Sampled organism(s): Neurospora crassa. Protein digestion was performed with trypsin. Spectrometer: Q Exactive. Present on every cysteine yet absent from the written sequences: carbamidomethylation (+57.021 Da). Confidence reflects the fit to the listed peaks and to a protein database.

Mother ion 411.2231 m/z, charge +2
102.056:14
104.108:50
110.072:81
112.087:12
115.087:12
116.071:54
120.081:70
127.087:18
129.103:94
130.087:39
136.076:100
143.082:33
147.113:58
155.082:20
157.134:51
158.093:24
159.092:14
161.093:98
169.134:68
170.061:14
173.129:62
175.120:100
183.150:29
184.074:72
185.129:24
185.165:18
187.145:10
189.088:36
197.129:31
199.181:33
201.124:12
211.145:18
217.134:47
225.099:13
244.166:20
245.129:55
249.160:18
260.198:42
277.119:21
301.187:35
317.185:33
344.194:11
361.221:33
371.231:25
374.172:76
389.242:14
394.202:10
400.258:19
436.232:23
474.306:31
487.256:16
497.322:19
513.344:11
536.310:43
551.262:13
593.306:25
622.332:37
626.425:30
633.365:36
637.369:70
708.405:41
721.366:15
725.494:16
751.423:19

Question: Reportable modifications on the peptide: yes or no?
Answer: Nope.

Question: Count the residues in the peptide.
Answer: It has 7 residues.

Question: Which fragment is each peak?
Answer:
mz,ion
102.06,imm E
120.08,imm F
129.10,y1-H2O
130.09,y1-NH3
147.11,y1
161.09,a2
189.09,b2
260.20,y2
317.19,y5++
371.23,y3-H2O
374.17,int(PFE)
389.24,y3
487.26,int(PFEL)
536.31,y4
633.37,y5

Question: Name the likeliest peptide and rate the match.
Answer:
* TSPFELK, 99%

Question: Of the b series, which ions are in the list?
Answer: b2.

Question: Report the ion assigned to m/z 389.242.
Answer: The ion y3 gives the peak at m/z 389.242; it corresponds to the last 3 residues (ELK), charge 1+.